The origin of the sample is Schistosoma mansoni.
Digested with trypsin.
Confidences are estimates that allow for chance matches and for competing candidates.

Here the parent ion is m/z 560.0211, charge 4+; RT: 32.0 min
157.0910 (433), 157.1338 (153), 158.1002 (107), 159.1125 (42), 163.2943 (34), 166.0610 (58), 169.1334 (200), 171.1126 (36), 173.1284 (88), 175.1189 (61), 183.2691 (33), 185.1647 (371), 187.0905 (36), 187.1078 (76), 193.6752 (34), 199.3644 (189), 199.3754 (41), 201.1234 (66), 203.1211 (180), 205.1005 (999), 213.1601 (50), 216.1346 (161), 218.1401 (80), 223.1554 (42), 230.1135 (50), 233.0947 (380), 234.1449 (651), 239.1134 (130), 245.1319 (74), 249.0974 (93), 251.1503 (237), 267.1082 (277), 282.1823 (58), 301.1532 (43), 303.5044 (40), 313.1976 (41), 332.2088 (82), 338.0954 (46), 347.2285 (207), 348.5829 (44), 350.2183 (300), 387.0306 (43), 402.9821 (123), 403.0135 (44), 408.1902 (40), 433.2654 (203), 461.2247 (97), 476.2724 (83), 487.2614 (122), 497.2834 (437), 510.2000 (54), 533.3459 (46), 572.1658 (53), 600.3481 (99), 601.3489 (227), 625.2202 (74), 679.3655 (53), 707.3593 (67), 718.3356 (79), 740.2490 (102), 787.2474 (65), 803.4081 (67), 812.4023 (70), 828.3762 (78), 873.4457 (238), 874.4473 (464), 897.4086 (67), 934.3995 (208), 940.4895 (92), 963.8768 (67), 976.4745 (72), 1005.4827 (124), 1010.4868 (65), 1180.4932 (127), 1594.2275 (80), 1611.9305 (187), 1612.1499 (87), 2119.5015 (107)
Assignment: TMVIHENEDDLGRGGHELSK - probable, 90%
Mods: none; Molecular formula: C92H149N29O34S; Theoretical neutral mass: 2236.0542 Da; Share of listed intensity explained: 28%; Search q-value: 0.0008; Neutral mass: 2236.055 Da; Order taken from the database: T1-M2, V3-H5, E6-L11, G12-H16, S19-K20
Assigned peaks:
205.1005 a2
216.1346 y2-H2O
233.0947 b2
234.1449 y2
347.2285 y3
350.2183 internal VIH
476.2724 y4
828.3762 y15(2+)
940.4895 y9